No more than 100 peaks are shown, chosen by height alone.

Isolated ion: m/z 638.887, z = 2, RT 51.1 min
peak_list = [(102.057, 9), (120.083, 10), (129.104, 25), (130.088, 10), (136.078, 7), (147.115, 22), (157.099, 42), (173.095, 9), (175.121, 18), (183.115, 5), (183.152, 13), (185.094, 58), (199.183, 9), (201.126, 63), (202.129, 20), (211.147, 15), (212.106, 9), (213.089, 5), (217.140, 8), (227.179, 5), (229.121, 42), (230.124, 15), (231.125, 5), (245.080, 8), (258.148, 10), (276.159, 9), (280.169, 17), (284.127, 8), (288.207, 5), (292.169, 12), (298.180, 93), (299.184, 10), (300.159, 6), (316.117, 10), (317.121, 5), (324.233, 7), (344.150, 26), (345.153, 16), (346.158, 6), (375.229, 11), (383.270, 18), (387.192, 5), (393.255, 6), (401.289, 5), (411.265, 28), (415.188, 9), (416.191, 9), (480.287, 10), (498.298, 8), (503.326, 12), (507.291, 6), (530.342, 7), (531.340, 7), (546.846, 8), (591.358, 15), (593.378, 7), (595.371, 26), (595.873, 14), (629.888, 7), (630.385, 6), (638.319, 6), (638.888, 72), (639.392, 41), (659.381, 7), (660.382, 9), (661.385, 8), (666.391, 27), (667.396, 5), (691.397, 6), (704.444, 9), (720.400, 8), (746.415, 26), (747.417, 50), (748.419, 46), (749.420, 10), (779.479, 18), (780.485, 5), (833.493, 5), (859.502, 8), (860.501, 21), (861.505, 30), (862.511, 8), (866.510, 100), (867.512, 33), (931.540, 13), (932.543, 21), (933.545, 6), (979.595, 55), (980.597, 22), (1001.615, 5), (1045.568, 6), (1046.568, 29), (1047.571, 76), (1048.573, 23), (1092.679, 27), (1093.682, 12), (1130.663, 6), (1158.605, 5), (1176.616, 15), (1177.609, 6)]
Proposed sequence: SPLLSIYKVEK (very high)
Formula: C60H101N13O17 | Monoisotopic mass: 1275.7438 Da | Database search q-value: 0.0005 | Protein: Aldehyde-alcohol dehydrogenase (adhE, A0AB35G039) | Protein positions: 363-373 | Neutral mass: 1275.759 Da | Termini: one end was not made by the enzyme | Order taken from the database: none
What each peak is:
imm(E) 102.057
y1-H2O 129.104
y1-NH3 130.088
imm(Y) 136.078
y1 147.115
a2 157.099
int(LS-H2O) 183.115
int(PL-CO) 183.152
b2 185.094
int(LL-CO) 199.183
int(LS) 201.126
int(LS) isotope 202.129
int(PL) 211.147
int(LL) 227.179
int(VE) 229.121
int(VE) isotope 230.124
int(VE) 2nd isotope 231.125
y2-H2O 258.148
y2 276.159
b3-H2O 280.169
int(YK) 292.169
b3 298.180
b3 isotope 299.184
int(PLL) 324.233
y3 375.229
a4 383.270
b4-H2O 393.255
b4 411.265
b5-H2O 480.287
b5 498.298
y4 503.326
y9++ 546.846
b6-H2O 593.378
y10++ 595.371
y10++ isotope 595.873
parent-H2O++ 629.888
parent-H2O++ isotope 630.385
parent++ 638.888
parent++ isotope 639.392
y5 666.391
y5 isotope 667.396
y6 779.479
y6 isotope 780.485
y7 866.510
y7 isotope 867.512
y8 979.595
y8 isotope 980.597
b9 1001.615
y9 1092.679
y9 isotope 1093.682
b10 1130.663

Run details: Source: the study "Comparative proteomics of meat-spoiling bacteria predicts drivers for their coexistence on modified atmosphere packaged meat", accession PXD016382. Conditions of this sample: material: bacterial cells; medium: meat simulation medium; time: exponential growth phase. Proteins were digested with trypsin. Tandem mass spectra were obtained on Q Exactive HF-X by means of HCD fragmentation.